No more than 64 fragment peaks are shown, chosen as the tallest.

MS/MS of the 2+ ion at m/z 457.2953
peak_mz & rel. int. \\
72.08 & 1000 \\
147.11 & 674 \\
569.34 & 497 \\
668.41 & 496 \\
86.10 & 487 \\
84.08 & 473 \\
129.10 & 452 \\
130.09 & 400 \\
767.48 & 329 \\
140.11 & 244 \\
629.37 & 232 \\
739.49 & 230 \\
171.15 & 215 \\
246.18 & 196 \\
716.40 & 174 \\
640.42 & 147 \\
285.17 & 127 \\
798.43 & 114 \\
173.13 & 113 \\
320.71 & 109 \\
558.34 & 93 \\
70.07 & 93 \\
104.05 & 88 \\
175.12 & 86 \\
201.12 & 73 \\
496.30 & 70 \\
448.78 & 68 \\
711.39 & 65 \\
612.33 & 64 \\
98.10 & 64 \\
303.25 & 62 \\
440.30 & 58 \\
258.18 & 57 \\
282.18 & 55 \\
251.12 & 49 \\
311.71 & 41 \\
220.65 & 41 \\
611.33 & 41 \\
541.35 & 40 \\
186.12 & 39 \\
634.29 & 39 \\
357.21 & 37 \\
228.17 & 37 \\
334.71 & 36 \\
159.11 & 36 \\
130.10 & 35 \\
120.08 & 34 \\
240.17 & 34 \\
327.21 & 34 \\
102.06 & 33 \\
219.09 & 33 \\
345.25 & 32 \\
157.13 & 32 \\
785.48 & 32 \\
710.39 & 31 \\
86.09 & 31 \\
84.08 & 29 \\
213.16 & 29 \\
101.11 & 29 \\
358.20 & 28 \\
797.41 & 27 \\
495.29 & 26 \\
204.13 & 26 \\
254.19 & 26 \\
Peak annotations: imm. V (72.08), imm. K-NH3 (84.08), imm. K (101.11), imm. E (102.06), y(1)-H2O (129.10), y(1)-NH3 (130.09), y(1) (147.11), y(2)-H2O (228.17), y(2) (246.18), b(4)²⁺ (285.17), y(5)-H2O²⁺ (320.71), b(5)²⁺ (334.71), y(3) (345.25), b(3) (440.30), precursor-NH3²⁺ (448.78), a(4) (541.35), b(4) (569.34), a(5) (640.42), b(5) (668.41), a(6) (739.49), b(6) (767.48)
Rank 1: RVK(prop)EVVK (0.85); else something else (0.15)
PTMs: propionylation on K3; Explained intensity: 63%; Backbone bonds with an ion: 4 of 6; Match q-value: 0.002; Neutral mass: 912.576 Da

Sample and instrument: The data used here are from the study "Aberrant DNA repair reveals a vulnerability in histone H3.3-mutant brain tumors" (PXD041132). Species sampled: Homo sapiens. Conditions of this sample: strain: U2OS; material: cells (histone gel bands from total extract). Protein cleavage by trypsin. These are HCD spectra acquired on Q Exactive HF.